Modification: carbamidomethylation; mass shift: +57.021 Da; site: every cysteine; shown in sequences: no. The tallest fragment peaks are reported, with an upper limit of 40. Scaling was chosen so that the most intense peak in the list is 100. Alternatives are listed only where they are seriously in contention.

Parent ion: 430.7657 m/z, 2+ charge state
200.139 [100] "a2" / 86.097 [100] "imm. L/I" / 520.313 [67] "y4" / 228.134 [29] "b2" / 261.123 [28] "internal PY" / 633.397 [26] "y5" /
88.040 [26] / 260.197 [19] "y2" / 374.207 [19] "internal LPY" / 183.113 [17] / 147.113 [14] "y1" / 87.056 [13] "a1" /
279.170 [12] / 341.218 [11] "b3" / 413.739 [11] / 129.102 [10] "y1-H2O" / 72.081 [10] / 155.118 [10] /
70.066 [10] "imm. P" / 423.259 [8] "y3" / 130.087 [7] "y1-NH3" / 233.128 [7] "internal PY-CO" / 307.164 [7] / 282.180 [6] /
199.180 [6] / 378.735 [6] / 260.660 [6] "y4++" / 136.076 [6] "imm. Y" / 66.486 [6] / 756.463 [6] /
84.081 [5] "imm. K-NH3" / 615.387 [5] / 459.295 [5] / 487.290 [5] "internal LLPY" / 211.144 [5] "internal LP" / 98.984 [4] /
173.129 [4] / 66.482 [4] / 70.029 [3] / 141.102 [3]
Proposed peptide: NLLPYIK
Est. probability: 50%
Close rivals: NLLPYLK [50%]
The I/L forms fit the peaks equally well.
Measured neutral mass: 859.517 Da

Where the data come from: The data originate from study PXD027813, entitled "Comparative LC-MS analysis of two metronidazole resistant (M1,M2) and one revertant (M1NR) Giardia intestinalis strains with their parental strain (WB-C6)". Taxonomy: Giardia lamblia ATCC 50803. Sample conditions: material: trophozoite cells; medium: TYI-S-33; strain: WB-C6; genotype: parental, metronidazole sensitive. The protease here was trypsin. For these measurements the instrument was Q Exactive Plus and fragmentation was done by HCD.